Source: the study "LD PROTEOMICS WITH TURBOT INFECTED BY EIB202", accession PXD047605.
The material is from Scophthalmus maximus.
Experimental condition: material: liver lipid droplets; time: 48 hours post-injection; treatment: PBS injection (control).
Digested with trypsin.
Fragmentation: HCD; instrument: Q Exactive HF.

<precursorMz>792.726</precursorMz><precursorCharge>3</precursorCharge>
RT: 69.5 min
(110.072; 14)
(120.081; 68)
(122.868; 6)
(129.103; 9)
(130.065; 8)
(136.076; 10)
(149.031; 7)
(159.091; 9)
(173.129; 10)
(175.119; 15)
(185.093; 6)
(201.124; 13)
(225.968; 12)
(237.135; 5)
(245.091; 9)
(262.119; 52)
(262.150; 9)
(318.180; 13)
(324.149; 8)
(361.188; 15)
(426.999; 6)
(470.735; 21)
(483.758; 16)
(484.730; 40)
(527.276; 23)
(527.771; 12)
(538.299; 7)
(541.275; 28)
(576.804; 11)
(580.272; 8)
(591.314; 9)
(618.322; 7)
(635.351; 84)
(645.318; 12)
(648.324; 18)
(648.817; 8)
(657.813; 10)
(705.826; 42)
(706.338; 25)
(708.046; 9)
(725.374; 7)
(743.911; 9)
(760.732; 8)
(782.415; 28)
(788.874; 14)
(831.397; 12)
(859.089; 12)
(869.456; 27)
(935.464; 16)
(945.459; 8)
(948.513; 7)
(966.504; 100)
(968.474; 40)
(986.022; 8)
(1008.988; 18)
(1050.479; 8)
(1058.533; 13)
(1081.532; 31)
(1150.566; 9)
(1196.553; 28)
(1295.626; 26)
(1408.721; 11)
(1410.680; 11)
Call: FNVFHWHIVDDPSFPYLSR
P(correct): 0.99
Molecular formula: C115H154N28O28 | Theoretical neutral mass: 2375.1487 Da | Explained intensity: 69% | Bond coverage: 15 of 18 | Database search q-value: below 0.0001
Peak assignments:
ion	m/z
y1 +R	175.119
y2 +S	262.150
y4 +YL	538.299
y5 +P	635.351
y5++	318.180
y6 +F	782.415
y7 +S	869.456
y8 +P	966.504
y8++	483.758
y10 +DD	1196.553
y12 +IV	1408.721
b2 +FN	262.119
b3 +V	361.188
b5 +FH	645.318
b6 +W	831.397
b7++ +H	484.730
b8 +I	1081.532
b8++	541.275
b10 +VD	1295.626
b10++	648.324
b11 +D	1410.680
b11++	705.826
y5-NH3	618.322
b2-NH3	245.091
b13-H2O++	788.874
int(LS-CO)	173.129
int(PS)	185.093
int(LS)	201.124
int(HW)	324.149
imm(H)	110.072
imm(F)	120.081
imm(Y)	136.076
imm(W)	159.091